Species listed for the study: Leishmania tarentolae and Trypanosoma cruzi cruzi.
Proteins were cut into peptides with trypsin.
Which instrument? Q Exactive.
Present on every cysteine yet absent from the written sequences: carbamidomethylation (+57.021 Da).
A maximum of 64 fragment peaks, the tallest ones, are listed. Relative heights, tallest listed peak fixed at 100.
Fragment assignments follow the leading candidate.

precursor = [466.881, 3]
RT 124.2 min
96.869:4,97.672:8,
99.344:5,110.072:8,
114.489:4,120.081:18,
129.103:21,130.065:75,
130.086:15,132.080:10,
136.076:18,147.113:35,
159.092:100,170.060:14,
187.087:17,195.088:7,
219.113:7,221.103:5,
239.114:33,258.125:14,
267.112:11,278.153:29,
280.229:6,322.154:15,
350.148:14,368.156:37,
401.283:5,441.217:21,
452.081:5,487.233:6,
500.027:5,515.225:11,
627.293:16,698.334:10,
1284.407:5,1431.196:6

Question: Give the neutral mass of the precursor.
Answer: Subtract 1.00728 from the m/z and multiply the result by 3: 1397.621 Da.

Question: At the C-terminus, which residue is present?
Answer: It is lysine (K).

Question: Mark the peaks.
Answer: 147.11 (y1 +K); 278.15 (y2 +M); 441.22 (y3 +Y); 627.29 (y4 +W); 698.33 (y5 +A); 239.11 (b2 +TH); 368.16 (b3 +E); 515.23 (b4 +F); 129.10 (y1-H2O); 130.09 (y1-NH3); 221.10 (b2-H2O); 350.15 (b3-H2O); 487.23 (a4); 258.13 (int(WA)); 110.07 (immonium H); 120.08 (immonium F); 136.08 (immonium Y); 159.09 (immonium W)

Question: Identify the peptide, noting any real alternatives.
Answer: THEFWAWYMK, high

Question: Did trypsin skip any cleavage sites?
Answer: None.